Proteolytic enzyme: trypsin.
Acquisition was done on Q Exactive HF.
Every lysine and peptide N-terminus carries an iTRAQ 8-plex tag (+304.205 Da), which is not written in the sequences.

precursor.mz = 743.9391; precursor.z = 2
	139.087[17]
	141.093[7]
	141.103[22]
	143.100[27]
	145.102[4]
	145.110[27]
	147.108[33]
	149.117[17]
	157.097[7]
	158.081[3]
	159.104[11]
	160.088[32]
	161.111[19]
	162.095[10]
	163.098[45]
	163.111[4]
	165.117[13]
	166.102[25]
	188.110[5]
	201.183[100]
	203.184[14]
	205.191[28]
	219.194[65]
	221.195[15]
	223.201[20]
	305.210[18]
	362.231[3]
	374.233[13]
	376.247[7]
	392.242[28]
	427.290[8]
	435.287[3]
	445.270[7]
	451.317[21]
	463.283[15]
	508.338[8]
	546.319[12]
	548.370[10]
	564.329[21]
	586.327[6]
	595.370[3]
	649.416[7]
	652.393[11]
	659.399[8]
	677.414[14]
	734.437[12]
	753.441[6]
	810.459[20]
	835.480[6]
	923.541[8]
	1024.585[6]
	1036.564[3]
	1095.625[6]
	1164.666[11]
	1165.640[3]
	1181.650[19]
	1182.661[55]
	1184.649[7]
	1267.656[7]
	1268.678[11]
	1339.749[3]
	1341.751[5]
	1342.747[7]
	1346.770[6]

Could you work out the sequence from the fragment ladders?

The neutral mass is 1485.864 Da for the 2+ precursor at m/z 743.9391.

The y series is read from the C-terminus and starts from water plus a proton (19.018):
y1 451.317: +432.299 = K(+304.21)
y2 508.338: +57.021 = G
y3 595.370: +87.032 = S
y4 652.393: +57.023 = G
y5 753.441: +101.048 = T
y6 810.459: +57.018 = G
y7 923.541: +113.082 = L/I
y8 1024.585: +101.044 = T
y9 1095.625: +71.040 = A
Subtracting the last y ion from MH+: 391.25 = S with the terminal +304.21

b ions: N-terminus first, starting mass one proton (1.007):
b1 392.242: +391.235 = S with the terminal +304.21
b2 463.283: +71.041 = A
b3 564.329: +101.046 = T
b4 677.414: +113.085 = L/I
b5 734.437: +57.023 = G
b6 835.480: +101.043 = T
b(n) 1036.564: +201.084 = a gap consistent with N + S
The whole peptide (MH+ - H2O) lies 432.30 above the last b ion, matching K(+304.21)

Peptide: SATLGTGSGK | calculated mass: 1485.861 Da. Telling L from I takes more than these masses.

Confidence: firm, 99%
Peak assignments: 392.24 b1, 451.32 y1, 564.33 b3, 810.46 y6, 305.21 intact tag, 463.28 b2, 677.41 b4, 734.44 b5, 546.32 b3-H2O, 652.39 y4, 923.54 y7, 659.40 b4-H2O, 508.34 y2, 649.42 a4, 445.27 b2-H2O, 1095.63 y9, 1024.59 y8, 753.44 y5, 835.48 b6, 1036.56 b9, 595.37 y3, 435.29 a2